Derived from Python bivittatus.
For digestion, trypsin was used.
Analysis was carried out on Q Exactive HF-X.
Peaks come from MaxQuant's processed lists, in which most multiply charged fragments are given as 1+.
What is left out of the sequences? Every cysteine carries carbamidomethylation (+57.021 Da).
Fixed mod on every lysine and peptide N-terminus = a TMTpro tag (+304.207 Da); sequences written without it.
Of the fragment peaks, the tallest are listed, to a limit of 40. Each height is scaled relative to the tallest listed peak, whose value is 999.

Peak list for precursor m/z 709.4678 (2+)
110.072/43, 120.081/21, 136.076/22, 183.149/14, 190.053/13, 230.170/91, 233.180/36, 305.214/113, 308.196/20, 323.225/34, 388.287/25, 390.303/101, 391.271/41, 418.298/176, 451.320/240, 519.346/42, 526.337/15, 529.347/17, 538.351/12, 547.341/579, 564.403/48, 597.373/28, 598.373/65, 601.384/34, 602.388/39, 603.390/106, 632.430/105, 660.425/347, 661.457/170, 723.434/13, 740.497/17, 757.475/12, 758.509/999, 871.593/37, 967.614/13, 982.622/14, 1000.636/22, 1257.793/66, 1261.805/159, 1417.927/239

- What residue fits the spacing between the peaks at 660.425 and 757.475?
  Gap: 97.050 | Match: proline (P) | Residue mass: 97.053

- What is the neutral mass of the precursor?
  1416.921 Da, from (m/z − 1.00728) × 2.

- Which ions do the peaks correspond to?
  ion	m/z
y1	451.320
y2	564.403
y3	661.457
y4	758.509
y5	871.593
y6	1000.636
b1	418.298
b2	547.341
b3	660.425
b4	757.475
b6	967.614
y4-H2O	740.497
y6-H2O	982.622
a1	390.303
a2	519.346
a3	632.430
precursor	1417.927
int. IPP	308.196
cleaved tag	305.214

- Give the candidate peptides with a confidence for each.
  IEIPPIK
Conf.: 99%

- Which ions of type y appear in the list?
  y1, y2, y3, y4, y5 and y6.

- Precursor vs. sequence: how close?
  The m/z calculates to 709.4673, so the error is +0.6 ppm.

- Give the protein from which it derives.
  Titin (TTN, A0A9F5I8Y1), residues 10288 to 10294.